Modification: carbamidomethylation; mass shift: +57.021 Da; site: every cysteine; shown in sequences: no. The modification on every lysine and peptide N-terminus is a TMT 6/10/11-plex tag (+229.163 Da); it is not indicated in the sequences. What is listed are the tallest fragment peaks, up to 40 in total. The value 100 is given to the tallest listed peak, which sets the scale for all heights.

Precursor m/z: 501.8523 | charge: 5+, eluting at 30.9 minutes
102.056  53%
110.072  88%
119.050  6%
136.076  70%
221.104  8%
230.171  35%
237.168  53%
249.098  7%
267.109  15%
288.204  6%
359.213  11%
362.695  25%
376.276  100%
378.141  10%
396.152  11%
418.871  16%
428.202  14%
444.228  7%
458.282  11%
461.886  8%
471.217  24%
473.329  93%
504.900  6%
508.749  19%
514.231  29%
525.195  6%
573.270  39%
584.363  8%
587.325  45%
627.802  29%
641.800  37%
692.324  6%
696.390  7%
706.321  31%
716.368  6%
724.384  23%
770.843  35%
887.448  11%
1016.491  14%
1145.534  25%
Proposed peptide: EVEHYEEHEEYVTEPK
Match confidence: near certain
Close rivals: none
Backbone bonds with an ion: 12 of 15
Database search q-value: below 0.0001
From protein: Titin (Ttn, A2ASS6)
Protein positions: 10649-10664
Taxon: Mus musculus
Observed mass: 2504.225 Da
Residues whose order the peaks leave open: Y11-E14
Fragment annotation:
mz,ion
376.28,y1
473.33,y2
237.17,y2++
359.21,b1
458.28,b2
587.33,b3
724.38,b4
362.70,b4++
887.45,b5
444.23,b5++
1016.49,b6
508.75,b6++
1145.53,b7
573.27,b7++
641.80,b8++
428.20,b8+++
706.32,b9++
471.22,b9+++
770.84,b10++
514.23,b10+++
584.36,y3-H2O
696.39,a4
249.10,int. EH-H2O
267.11,int. EH
378.14,int. EEH-H2O
396.15,int. EEH
525.20,int. EEHE
102.06,immonium E
110.07,immonium H
136.08,immonium Y
230.17,intact tag

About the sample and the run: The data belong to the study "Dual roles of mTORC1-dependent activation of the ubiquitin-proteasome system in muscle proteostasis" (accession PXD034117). This sample is of Mus musculus origin. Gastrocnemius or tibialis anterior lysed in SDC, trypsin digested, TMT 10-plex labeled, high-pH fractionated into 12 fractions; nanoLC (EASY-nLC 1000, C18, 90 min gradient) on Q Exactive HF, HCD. The sample: material: skeletal muscle. Digestion protease: trypsin. What were the spectra measured on? Q Exactive HF.